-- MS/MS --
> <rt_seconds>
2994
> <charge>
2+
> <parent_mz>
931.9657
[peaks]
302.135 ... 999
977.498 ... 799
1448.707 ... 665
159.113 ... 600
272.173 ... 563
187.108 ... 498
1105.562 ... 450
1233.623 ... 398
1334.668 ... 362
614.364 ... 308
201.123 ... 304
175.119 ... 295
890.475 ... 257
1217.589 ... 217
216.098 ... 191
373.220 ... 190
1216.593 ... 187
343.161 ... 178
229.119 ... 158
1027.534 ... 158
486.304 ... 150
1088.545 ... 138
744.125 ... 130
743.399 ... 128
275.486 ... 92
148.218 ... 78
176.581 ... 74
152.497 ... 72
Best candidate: SVDINTQQSFEQLTPR (confidence 0.99)
Mods: none
Formula: C79H127N23O29
Theoretical neutral mass: 1861.9170 Da
Precursor mass error: -0.1 ppm
Bonds covered: 14 of 15
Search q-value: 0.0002
Species: Madurella mycetomatis
Specificity: one end was not made by the enzyme
Order not shown by the fragments: S1-V2
Marked peaks:
159.113	a2
175.119	y1
187.108	b2
201.123	int(DI-CO)
216.098	int(NT)
229.119	int(DI)
272.173	y2
302.135	b3
343.161	int(DIN)
373.220	y3
486.304	y4
614.364	y5
743.399	y6
890.475	y7
977.498	y8
1088.545	y9-NH3
1105.562	y9
1216.593	y10-NH3
1217.589	y10-NH3 isotope
1233.623	y10
1334.668	y11
1448.707	y12

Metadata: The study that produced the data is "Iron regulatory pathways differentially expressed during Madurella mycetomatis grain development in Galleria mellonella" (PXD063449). Source species: Madurella mycetomatis. Conditions of this sample: strain: MM55; material: mycelia; treatment: iron limitation; time: 7 days; medium: iron-deplete yeast nitrogen base with glucose and glutamine, pH 6.5; extract: SDS lysate, FASP tryptic digest. Protease: trypsin. Instrument: Q Exactive, HCD.